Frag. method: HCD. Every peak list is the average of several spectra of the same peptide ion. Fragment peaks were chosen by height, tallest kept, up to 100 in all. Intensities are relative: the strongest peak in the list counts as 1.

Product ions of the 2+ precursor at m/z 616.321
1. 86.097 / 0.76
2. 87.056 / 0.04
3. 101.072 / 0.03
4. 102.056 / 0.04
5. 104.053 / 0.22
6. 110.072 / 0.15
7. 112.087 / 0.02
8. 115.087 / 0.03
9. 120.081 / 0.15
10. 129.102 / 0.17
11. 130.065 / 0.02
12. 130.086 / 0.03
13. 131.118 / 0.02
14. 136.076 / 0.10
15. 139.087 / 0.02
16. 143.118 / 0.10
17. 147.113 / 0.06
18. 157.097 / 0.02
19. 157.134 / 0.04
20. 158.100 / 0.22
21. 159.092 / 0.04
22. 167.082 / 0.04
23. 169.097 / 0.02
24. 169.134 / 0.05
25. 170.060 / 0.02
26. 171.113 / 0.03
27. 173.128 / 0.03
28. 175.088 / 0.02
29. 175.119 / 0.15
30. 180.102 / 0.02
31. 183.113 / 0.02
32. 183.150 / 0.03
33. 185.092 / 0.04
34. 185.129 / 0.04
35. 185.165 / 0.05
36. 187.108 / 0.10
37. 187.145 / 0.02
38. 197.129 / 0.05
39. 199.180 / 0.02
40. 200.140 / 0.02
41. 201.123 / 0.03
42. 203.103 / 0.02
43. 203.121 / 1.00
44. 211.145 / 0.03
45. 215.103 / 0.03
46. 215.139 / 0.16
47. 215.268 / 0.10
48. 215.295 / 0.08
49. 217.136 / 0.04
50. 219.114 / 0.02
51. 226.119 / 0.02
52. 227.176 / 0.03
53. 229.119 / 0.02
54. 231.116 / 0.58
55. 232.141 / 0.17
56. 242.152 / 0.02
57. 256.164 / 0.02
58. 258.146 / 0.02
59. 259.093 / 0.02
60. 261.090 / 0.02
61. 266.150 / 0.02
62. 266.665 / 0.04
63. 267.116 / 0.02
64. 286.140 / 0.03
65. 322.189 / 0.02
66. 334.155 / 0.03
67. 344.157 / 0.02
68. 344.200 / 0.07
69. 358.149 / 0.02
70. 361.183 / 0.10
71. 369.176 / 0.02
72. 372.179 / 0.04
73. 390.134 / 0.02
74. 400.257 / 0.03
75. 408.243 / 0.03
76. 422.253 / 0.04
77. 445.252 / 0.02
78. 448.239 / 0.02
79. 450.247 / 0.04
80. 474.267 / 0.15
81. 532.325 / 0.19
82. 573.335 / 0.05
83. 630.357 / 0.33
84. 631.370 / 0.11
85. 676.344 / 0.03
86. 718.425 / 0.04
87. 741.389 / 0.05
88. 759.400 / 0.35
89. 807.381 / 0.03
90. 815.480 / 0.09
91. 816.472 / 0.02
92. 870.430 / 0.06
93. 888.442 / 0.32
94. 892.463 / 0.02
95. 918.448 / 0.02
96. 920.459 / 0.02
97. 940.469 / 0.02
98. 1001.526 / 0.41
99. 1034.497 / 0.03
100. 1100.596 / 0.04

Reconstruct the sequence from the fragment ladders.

Precursor neutral mass is 1230.627 Da (m/z 616.321, charge state 2+).

y ions: C-terminus first, starting mass water plus a proton (19.018):
y1 175.119: +156.101 = R
y2 232.141: +57.022 = G
y3 361.183: +129.042 = E
y4 474.267: +113.084 = L/I
y5 573.335: +99.068 = V
y6 630.357: +57.022 = G
y7 759.400: +129.043 = E
y8 888.442: +129.042 = E
y9 1001.526: +113.084 = L/I
y10 1100.596: +99.070 = V
From the final y ion to the whole peptide (MH+): 131.04 = M

Here is the b series, read from the N-terminus and starting from a proton (1.007):
b2 231.116: +230.109 = a gap that could be E + T, or M + V
b3 344.200: +113.084 = L/I

Calculated mass 1230.628 Da; matched peptide MVLEEGVIEGR. The masses do not tell L from I, so that choice is not read from the ladders.

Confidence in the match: 99%
Ion assignments: L/I immonium = 86.10; E immonium = 102.06; M immonium = 104.05; R-NH3 immonium = 112.09; int. GV-CO = 129.10; int. GV = 157.10; y1 = 175.12; a2 = 203.12; b2 = 231.12; y2 = 232.14; int. EE = 259.09; int. EGV = 286.14; y3-NH3 = 344.16; b3 = 344.20; y3 = 361.18; int. LEE = 372.18; y4 = 474.27; y5 = 573.34; y6 = 630.36; y6 isotope = 631.37; y7-H2O = 741.39; y7 = 759.40; y8-H2O = 870.43; y8 = 888.44; y9 = 1001.53; y10 = 1100.60